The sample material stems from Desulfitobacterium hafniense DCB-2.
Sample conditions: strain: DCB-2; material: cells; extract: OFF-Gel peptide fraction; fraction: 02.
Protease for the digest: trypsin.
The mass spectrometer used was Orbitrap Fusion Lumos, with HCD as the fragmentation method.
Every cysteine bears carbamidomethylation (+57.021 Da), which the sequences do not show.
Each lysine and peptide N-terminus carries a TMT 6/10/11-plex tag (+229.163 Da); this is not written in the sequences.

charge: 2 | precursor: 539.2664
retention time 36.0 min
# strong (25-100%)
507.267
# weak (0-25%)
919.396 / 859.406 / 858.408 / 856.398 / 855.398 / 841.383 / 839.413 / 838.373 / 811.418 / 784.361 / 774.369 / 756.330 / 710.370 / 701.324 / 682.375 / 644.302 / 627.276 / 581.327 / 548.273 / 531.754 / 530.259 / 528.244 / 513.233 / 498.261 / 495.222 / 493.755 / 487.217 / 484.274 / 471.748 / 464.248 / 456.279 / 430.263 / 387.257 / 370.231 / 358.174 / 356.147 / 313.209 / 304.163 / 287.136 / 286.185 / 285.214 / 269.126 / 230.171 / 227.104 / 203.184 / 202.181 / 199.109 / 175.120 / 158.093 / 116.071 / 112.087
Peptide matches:
  M[Oxidation]GNPEER (confidence 0.99)
Formula: C40[13C]4H73N12[15N]O16S
Intensity explained: 67%
Cleavages seen: 5 of 6
Precursor neutral mass: 1076.518 Da
Matched peaks: 507.267 parent-CH4SO²⁺, 304.163 y2, 484.274 b3-CH4SO, 175.120 y1, 710.370 b5-CH4SO, 701.324 y6, 230.171 cleaved tag, 839.413 b6-CH4SO, 513.233 y4-NH3, 530.259 y4, 548.273 b3, 287.136 y2-NH3, 269.126 int GNP, 158.093 y1-NH3, 370.231 b2-CH4SO, 774.369 b5, 627.276 y5-NH3, 644.302 y5, 581.327 b4-CH4SO, 356.147 int PEE, 112.087 imm R-NH3